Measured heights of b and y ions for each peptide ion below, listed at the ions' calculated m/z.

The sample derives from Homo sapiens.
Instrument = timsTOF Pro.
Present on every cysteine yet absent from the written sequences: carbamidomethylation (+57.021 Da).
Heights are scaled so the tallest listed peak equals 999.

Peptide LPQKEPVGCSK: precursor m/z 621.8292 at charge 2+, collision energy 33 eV
[
(596.340,440) <b5>
(647.318,596) <y6>
(776.361,578) <y7>
(792.461,999) <b7>
(904.456,798) <y8>
(1032.514,293) <y9>
]

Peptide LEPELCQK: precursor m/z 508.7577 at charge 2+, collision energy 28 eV
[
(243.134,735) <b2>
(275.171,560) <y2>
(340.187,486) <b3>
(435.202,196) <y3>
(548.286,999) <y4>
(677.329,444) <y5>
(774.381,740) <y6>
]

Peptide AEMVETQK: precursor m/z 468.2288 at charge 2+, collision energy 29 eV
[
(332.127,651) <b3>
(376.219,477) <y3>
(505.262,999) <y4>
(604.330,632) <y5>
(735.371,993) <y6>
(864.413,902) <y7>
]

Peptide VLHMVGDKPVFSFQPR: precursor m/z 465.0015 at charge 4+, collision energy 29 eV
[
(350.219,967) <b3>
(400.230,999) <y3>
(580.328,850) <b5>
(634.331,670) <y5>
(637.349,924) <b6>
(655.850,882) <b12 2+>
(781.399,839) <y6>
(977.520,436) <y8>
(977.524,138) <b9>
]

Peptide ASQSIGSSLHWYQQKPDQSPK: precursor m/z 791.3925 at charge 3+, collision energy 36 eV
[
(374.167,205) <b4>
(671.336,999) <y6>
(771.378,530) <y12 2+>
(943.463,578) <y16 2+>
(957.461,578) <b17 2+>
(1000.005,373) <y17 2+>
(1043.521,860) <y18 2+>
(1218.611,307) <y10>
(1404.691,277) <y11>
]

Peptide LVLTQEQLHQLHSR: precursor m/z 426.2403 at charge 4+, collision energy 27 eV
[
(389.209,704) <y6 2+>
(399.210,798) <y3>
(509.781,582) <y8 2+>
(512.294,690) <y4>
(574.302,913) <y9 2+>
(638.331,633) <y10 2+>
(640.353,999) <y5>
(777.411,949) <y6>
(890.495,474) <y7>
(1018.554,331) <y8>
(1147.597,510) <y9>
]

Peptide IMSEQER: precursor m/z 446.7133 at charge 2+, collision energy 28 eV
[
(332.164,242) <b3>
(561.263,215) <y4>
(648.295,932) <y5>
(718.308,282) <b6>
(779.335,999) <y6>
]

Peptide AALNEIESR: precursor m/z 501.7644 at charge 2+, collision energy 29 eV
[
(370.208,999) <b4>
(391.194,999) <y3>
(504.278,433) <y4>
(633.320,469) <y5>
(741.378,999) <b7>
(747.363,637) <y6>
(860.447,345) <y7>
(931.484,354) <y8>
]

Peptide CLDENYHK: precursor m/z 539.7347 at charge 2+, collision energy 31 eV
[
(284.172,999) <y2>
(389.149,757) <b3>
(447.235,763) <y3>
(690.321,628) <y5>
(805.348,763) <y6>
(918.432,285) <y7>
]